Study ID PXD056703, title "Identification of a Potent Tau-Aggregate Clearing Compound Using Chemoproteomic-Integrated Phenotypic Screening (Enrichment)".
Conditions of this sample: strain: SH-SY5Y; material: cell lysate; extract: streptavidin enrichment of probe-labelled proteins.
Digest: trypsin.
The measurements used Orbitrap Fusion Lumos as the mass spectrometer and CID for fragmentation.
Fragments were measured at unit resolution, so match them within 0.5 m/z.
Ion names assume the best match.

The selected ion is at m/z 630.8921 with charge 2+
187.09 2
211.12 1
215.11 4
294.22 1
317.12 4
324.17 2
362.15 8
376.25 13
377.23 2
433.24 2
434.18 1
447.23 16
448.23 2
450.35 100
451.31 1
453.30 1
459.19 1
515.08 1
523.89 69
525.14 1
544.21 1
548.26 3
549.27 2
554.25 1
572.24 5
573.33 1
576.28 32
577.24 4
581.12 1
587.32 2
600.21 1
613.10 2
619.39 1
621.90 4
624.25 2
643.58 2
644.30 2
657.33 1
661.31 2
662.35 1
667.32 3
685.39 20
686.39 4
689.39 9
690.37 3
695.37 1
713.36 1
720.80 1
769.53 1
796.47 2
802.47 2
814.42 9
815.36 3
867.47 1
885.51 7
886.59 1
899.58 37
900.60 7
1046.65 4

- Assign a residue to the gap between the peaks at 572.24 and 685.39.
  For a gap of 113.15, the match is leucine or isoleucine (L/I), with residue mass 113.08.

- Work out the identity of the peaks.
  * 187.09 = a2
* 215.11 = b2
* 362.15 = b3
* 376.25 = y1
* 377.23 = y1 M+1
* 447.23 = y2
* 448.23 = y2 M+1
* 450.35 = y6^2
* 523.89 = y7^2
* 572.24 = b5
* 573.33 = b5 M+1
* 576.28 = y3
* 577.24 = y3 M+1
* 621.90 = precursor-18^2
* 667.32 = b6-18
* 685.39 = b6
* 686.39 = b6 M+1
* 689.39 = y4
* 690.37 = y4 M+1
* 814.42 = b7
* 815.36 = b7 M+1
* 885.51 = b8
* 886.59 = b8 M+1
* 899.58 = y6
* 900.60 = y6 M+1
* 1046.65 = y7

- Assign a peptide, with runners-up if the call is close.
  TLFPLIEAK[+229.1629]
Reliability: secure
Runners-up: none found